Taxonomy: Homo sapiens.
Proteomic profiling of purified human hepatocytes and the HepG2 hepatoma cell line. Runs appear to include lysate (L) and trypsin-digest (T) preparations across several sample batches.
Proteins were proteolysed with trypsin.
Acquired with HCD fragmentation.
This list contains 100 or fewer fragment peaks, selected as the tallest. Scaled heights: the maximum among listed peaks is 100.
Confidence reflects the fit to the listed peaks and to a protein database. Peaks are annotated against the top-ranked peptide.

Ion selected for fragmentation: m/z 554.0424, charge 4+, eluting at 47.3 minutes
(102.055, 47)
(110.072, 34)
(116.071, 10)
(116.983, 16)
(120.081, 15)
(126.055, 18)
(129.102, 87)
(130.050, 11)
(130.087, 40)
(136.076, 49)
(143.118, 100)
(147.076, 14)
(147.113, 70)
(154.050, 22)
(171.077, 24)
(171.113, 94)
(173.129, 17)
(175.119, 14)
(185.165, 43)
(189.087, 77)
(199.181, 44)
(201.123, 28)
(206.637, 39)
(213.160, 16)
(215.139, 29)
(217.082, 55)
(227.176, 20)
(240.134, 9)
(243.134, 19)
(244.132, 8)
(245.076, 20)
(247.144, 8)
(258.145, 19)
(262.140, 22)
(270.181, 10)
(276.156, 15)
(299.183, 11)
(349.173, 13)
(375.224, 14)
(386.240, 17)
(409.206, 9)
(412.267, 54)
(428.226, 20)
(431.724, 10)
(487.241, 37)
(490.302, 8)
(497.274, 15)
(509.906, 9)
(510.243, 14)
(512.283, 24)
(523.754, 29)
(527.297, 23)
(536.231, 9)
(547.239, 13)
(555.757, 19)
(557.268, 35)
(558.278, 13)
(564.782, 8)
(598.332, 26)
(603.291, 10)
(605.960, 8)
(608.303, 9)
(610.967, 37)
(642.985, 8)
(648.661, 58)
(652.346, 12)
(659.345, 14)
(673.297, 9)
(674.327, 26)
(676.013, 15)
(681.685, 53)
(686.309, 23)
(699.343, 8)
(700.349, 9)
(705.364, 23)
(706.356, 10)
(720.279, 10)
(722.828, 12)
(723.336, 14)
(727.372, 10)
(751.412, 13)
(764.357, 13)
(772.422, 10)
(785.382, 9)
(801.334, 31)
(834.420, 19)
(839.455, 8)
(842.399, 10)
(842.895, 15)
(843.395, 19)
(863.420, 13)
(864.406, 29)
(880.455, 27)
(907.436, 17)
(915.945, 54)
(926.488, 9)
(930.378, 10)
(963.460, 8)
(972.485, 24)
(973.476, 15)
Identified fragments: 147.113 [y1 +K], 262.140 [y2 +D], 409.206 [y3 +F], 603.291 [y5 +GH], 674.327 [y6 +A], 558.278 [y10^2], 915.945 [y16^2], 610.967 [y16^3], 972.485 [y17^2 +L], 648.661 [y17^3], 681.685 [y18^3 +V], 705.364 [y19^3 +A], 171.113 [b2 +VA], 270.181 [b3 +V], 129.102 [y1-H2O], 130.087 [y1-NH3], 244.132 [y2-H2O], 863.420 [y15-H2O^2], 907.436 [y16-NH3^2], 143.118 [a2], 102.055 [imm. E], 110.072 [imm. H], 120.081 [imm. F]
Proposed sequence: VAVLSQNRTENAQKAGHFDK
Assignment confidence: confident, 99%
Mods: none | Monoisotopic mass: 2212.1349 Da | Error: +2.5 ppm | Protein: Acetyl-CoA acetyltransferase, cytosolic (ACAT2, Q9BWD1) | Organism: Homo sapiens | Neutral mass: 2212.140 Da | Residues whose order the peaks leave open: S5-E10, N11-K14, G16-H17